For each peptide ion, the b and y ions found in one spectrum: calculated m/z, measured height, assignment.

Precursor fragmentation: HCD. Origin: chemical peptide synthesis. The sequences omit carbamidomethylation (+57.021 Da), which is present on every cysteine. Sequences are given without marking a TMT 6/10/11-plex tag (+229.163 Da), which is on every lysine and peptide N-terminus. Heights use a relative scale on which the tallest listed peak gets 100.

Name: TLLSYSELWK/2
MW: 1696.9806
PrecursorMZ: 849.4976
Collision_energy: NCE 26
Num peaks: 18
331.218 47 b(1)+
376.276 87 y(1)+
444.302 66 b(2)+
557.386 100 b(3)+
562.355 65 y(2)+
644.418 47 b(4)+
675.439 48 y(3)+
804.482 22 y(4)+
807.481 38 b(5)+
891.514 50 y(5)+
894.513 18 b(6)+
1023.556 45 b(7)+
1054.577 40 y(6)+
1136.640 59 b(8)+
1141.609 80 y(7)+
1254.693 42 y(8)+
1322.719 30 b(9)+
1367.777 77 y(9)+

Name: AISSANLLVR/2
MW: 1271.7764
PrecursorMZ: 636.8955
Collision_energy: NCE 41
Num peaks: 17
175.119 80 y(1)+
274.187 9 y(2)+
301.207 53 b(1)+
387.271 6 y(3)+
414.291 23 b(2)+
500.355 6 y(4)+
501.323 14 b(3)+
588.355 24 b(4)+
614.398 4 y(5)+
659.393 38 b(5)+
685.436 6 y(6)+
772.468 11 y(7)+
773.435 100 b(6)+
859.500 25 y(8)+
886.520 31 b(7)+
972.584 18 y(9)+
999.604 7 b(8)+

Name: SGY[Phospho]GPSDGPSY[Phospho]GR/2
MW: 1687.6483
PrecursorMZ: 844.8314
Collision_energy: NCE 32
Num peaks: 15
175.119 8 y(1)+
232.140 5 y(2)+
317.202 10 b(1)+
374.224 4 b(2)+
617.253 7 b(3)+
659.255 5 y(5)+
674.275 4 b(4)+
716.276 100 y(6)+
831.303 3 y(7)+
858.360 3 b(6)+
973.387 70 b(7)+
1015.388 5 y(9)+
1030.408 6 b(8)+
1072.410 4 y(10)+
1372.461 4 y(12)+

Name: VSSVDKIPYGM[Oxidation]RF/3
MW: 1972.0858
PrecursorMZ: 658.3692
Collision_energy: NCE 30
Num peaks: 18
166.086 3 y(1)+
322.187 3 y(2)+
329.239 14 b(1)+
393.684 2 y(6)++
416.271 2 b(2)+
503.303 3 b(3)+
537.832 27 b(6)++
594.374 100 b(7)++
602.371 4 b(4)+
628.855 72 y(8)++
642.900 2 b(8)++
717.398 53 b(5)+
724.432 10 b(9)++
752.942 6 b(10)++
779.418 2 y(11)++
786.360 18 y(6)+
822.935 11 y(12)++
826.460 3 b(11)++

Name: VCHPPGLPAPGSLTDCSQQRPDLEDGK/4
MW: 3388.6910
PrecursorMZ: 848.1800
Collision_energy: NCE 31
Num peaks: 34
313.668 9 b(3)++
362.194 9 b(4)++
376.276 5 y(1)+
433.297 36 y(2)+
439.231 27 b(6)++
489.269 9 b(2)+
495.773 86 b(7)++
544.300 9 b(8)++
579.818 68 y(8)++
626.328 95 b(3)+
700.371 5 b(12)++
744.697 64 y(18)+++
751.394 5 y(11)++
756.913 5 b(13)++
790.451 14 y(5)+
800.727 23 y(20)+++
807.437 5 b(14)++
831.409 27 y(12)++
877.455 5 b(6)+
888.923 9 y(13)++
922.131 59 y(24)+++
939.447 23 y(14)++
990.539 45 b(7)+
995.989 9 y(15)++
1002.531 9 y(7)+
1039.505 9 y(16)++
1068.016 18 y(17)++
1116.542 100 y(18)++
1152.060 14 y(19)++
1158.632 18 y(8)+
1194.591 5 b(20)++
1200.587 73 y(20)++
1285.640 5 y(22)++
1334.166 5 y(23)++

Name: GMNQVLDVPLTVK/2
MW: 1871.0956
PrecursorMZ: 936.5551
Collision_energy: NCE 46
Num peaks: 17
287.192 55 b(1)+
376.276 58 y(1)+
418.232 37 b(2)+
475.344 21 y(2)+
532.275 70 b(3)+
557.358 1 y(8)++
576.392 23 y(3)+
660.334 100 b(4)+
689.476 5 y(4)+
759.402 38 b(5)+
786.529 21 y(5)+
872.486 13 b(6)+
885.597 3 y(6)+
987.513 66 b(7)+
1000.624 1 y(7)+
1086.582 3 b(8)+
1113.708 1 y(8)+

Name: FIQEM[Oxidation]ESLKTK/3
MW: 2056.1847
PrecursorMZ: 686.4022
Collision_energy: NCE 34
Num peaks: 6
376.276 33 y(1)+
377.239 100 b(1)+
477.323 67 y(2)+
490.323 67 b(2)+
517.852 67 y(5)++
618.381 33 b(3)+

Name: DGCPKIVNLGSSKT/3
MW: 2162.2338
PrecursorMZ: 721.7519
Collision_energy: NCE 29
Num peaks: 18
345.197 42 b(1)+
477.323 8 y(2)+
508.784 42 b(5)++
562.249 33 b(3)+
564.355 17 y(3)+
565.326 92 b(6)++
614.860 92 b(7)++
651.387 17 y(4)+
671.881 100 b(8)++
708.409 75 y(5)+
728.423 58 b(9)++
756.934 25 b(10)++
800.450 17 b(11)++
801.503 42 y(11)++
821.493 25 y(6)+
910.029 33 y(13)++
935.536 50 y(7)+
1034.604 25 y(8)+

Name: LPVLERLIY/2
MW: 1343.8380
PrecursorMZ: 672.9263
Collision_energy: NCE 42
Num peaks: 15
182.081 5 y(1)+
295.165 5 y(2)+
343.254 69 b(1)+
440.307 5 b(2)+
469.305 31 b(6)++
525.847 5 b(7)++
539.375 40 b(3)+
564.350 21 y(4)+
582.389 3 b(8)++
652.460 31 b(4)+
693.393 6 y(5)+
781.502 16 b(5)+
806.477 11 y(6)+
905.545 9 y(7)+
1002.598 100 y(8)+

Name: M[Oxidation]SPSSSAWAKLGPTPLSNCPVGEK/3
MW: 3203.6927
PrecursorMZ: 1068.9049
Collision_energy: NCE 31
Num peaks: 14
376.276 67 y(1)+
562.340 33 y(3)+
665.355 33 y(10)++
754.403 67 b(10)++
758.461 100 y(5)+
810.945 67 b(11)++
839.455 67 b(12)++
938.506 100 b(14)++
1032.535 33 y(7)+
1119.567 33 y(8)+
1192.164 33 y(18)++
1329.703 100 y(10)+
1371.239 33 y(22)++
1584.825 67 y(13)+

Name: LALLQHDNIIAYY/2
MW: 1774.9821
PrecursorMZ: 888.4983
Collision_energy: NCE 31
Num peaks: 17
343.254 2 b(1)+
345.145 4 y(2)+
414.291 2 b(2)+
453.292 7 b(6)++
510.806 26 b(7)++
527.375 5 b(3)+
567.827 100 b(8)++
624.369 75 b(9)++
640.460 7 b(4)+
680.911 24 b(10)++
716.430 23 b(11)++
768.518 15 b(5)+
797.961 3 b(12)++
905.577 2 b(6)+
1020.604 3 b(7)+
1134.647 2 b(8)+
1247.731 1 b(9)+